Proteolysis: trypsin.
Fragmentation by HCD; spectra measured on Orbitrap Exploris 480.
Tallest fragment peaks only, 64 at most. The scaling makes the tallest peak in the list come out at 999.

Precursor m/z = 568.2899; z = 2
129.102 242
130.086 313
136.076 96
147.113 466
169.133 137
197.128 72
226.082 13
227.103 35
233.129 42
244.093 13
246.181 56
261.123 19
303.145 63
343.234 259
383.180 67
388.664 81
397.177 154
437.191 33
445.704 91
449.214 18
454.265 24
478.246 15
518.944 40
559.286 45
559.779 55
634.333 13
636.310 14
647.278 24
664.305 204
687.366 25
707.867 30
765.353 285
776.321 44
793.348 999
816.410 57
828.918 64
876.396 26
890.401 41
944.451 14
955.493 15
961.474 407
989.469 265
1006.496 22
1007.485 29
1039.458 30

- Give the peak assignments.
  m/z 147.113: y1 +K
m/z 246.181: y2 +V
m/z 343.234: y3 +P
m/z 687.366: y6 +TNE
m/z 816.410: y7 +E
m/z 449.214: b3 +YRE
m/z 664.305: b5 +TN
m/z 793.348: b6 +E
m/z 397.177: b6^2
m/z 890.401: b7 +P
m/z 445.704: b7^2
m/z 989.469: b8 +V
m/z 129.102: y1-18
m/z 130.086: y1-17
m/z 454.265: y4-18
m/z 955.493: y8-17
m/z 478.246: y8-17^2
m/z 303.145: b2-17
m/z 647.278: b5-17
m/z 776.321: b6-17
m/z 388.664: b6-17^2
m/z 437.191: b7-17^2
m/z 636.310: a5
m/z 765.353: a6
m/z 961.474: a8
m/z 559.286: precursor-18^2
m/z 559.779: precursor-17^2
m/z 169.133: internal-PV-28
m/z 197.128: internal-PV
m/z 226.082: internal-NE-18
m/z 227.103: internal-EP
m/z 244.093: internal-NE
m/z 136.076: imm Y

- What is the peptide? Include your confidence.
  {"YRETNEPVK": "near certain"}

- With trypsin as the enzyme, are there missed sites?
  Yes: after R2 (1 in all).

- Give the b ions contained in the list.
  b3, b5, b6, b7 and b8.